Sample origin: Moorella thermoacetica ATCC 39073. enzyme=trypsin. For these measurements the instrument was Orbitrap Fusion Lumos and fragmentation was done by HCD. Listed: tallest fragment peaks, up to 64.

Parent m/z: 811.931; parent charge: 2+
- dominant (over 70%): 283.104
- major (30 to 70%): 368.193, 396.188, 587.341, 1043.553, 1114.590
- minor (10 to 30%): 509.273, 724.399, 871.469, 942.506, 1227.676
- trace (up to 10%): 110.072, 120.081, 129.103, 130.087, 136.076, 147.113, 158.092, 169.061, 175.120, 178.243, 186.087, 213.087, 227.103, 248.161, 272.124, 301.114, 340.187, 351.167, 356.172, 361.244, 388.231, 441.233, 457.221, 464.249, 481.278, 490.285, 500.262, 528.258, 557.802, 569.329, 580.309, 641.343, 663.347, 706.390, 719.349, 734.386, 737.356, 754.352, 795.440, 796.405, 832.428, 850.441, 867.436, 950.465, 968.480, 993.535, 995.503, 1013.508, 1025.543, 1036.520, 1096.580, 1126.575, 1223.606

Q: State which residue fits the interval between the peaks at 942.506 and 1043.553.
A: The peaks are 101.047 apart, matching threonine (T) with residue mass 101.048.

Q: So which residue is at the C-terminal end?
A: Lysine, i.e. K.

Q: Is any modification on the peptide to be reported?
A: Yes. To be listed: cyclisation to pyroglutamate on the N-terminus.

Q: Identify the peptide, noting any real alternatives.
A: [Gln->pyro-Glu]-QGNLLATAFHPELTK
Probability correct: 99%

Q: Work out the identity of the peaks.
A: {"immonium H": 110.072, "immonium F": 120.081, "y1-H2O+": 129.103, "y1-NH3+": 130.087, "y1+": 147.113, "b2+": 169.061, "int PE": 227.103, "y2+": 248.161, "b3+": 283.104, "int PEL": 340.187, "int AFH": 356.172, "y3+": 361.244, "a4+": 368.193, "b4+": 396.188, "int PELT": 441.233, "int TAFH": 457.221, "a5+": 481.278, "y4+": 490.285, "b5+": 509.273, "y10++": 557.802, "y5-H2O+": 569.329, "b6+": 580.309, "y5+": 587.341, "b7-H2O+": 663.347, "y6-H2O+": 706.390, "y6+": 724.399, "b8-H2O+": 734.386, "y7+": 871.469, "y8+": 942.506, "y9-H2O+": 1025.543, "b10+": 1036.520, "y9+": 1043.553, "y10-H2O+": 1096.580, "y10+": 1114.590, "y11+": 1227.676}

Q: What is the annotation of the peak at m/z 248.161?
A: The peak at m/z 248.161 belongs to y2+, i.e. the last 2 residues (TK), charge 1+.